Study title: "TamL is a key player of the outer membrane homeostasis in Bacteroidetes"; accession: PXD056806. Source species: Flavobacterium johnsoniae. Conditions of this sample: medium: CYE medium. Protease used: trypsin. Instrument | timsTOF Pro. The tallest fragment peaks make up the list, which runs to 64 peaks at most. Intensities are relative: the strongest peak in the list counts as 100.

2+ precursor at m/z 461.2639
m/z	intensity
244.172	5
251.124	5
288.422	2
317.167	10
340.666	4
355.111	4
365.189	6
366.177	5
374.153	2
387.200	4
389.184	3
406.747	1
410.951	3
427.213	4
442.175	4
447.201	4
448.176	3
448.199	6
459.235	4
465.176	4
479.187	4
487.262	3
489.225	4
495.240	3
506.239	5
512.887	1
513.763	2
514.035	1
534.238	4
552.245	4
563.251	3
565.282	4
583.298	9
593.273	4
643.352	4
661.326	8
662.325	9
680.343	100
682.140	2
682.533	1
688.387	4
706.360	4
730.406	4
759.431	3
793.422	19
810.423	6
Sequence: IKPAFMSK
Posterior probability: 65%
Other candidates: LKPAFMSK, 25%
Mass alone cannot separate the I and L versions.
Observed mass: 920.513 Da
Fragment ions (best match): [(365.189, "y3"), (534.238, "int(PAFMS)"), (565.282, "y5-H2O"), (583.298, "y5"), (662.325, "y6-H2O"), (680.343, "y6"), (688.387, "b6")]